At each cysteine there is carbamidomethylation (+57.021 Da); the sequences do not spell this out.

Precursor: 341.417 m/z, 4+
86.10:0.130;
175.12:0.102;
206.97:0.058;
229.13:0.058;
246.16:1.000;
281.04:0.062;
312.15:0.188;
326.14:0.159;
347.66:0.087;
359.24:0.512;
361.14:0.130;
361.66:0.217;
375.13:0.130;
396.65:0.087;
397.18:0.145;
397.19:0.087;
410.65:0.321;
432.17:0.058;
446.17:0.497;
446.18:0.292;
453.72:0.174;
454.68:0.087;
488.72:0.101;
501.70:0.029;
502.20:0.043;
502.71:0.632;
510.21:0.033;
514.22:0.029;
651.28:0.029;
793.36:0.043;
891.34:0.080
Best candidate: GGRT[Phospho]CHAAIIAR
Probability: 99%
Modified residues: phosphorylation on T4
Calculated mass: 1361.6388 Da
Organism: Escherichia coli
Observed mass: 1361.639 Da
Explained peaks:
86.10	imm L/I
175.12	y1
246.16	y2
326.14	b6-H3PO4++
359.24	y3
361.66	b7-H3PO4++
375.13	b6++
397.18	b8-H3PO4++
410.65	b7++
446.17	b8++
453.72	b9-H3PO4++
502.71	b9++
514.22	b5-H3PO4
651.28	b6-H3PO4
793.36	b8-H3PO4

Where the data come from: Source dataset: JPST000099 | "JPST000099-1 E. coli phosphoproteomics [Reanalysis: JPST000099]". Sample: Escherichia coli. Sample conditions: extract: phosphopeptide enrichment. For digestion, trypsin was used. Instrument | TripleTOF 5600.